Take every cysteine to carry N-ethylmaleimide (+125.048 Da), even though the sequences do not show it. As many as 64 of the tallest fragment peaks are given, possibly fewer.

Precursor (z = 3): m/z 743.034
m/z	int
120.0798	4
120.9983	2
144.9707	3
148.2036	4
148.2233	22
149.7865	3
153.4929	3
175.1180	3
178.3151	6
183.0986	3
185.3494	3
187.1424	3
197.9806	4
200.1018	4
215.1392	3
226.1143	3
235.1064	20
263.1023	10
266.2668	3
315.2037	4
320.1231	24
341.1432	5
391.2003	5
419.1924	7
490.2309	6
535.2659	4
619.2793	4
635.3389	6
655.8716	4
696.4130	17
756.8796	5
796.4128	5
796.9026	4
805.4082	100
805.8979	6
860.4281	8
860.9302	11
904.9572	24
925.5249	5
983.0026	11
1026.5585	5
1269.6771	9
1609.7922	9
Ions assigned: F immonium (120.0798), AQ internal (200.1018), a2 (235.1064), b2 (263.1023), y3 (315.2037), b3 (320.1231), PGAD internal (341.1432), a4 (391.2003), b4 (419.1924), b5 (490.2309), y11++ (635.3389), y6 (696.4130), y14++ (756.8796), y15-H2O++ (796.4128), y15-NH3++ (796.9026), y15++ (805.4082), y16-H2O++ (860.4281), y16-NH3++ (860.9302), y17++ (904.9572), y8 (925.5249), y19++ (983.0026), y9 (1026.5585), y11 (1269.6771), y15 (1609.7922)
Interpretation: DFGVAQPGADGWTTQPQRPAK 99%
Formula: C98H147N29O31
Monoisotopic mass: 2226.0818 Da
Bonds covered: 11 of 20
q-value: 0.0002
Observed mass: 2226.080 Da

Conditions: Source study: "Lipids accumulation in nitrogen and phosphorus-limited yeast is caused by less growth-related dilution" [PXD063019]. Species in the dataset: Yarrowia lipolytica and Rhodotorula toruloides. enzyme=trypsin. Fragmented using HCD.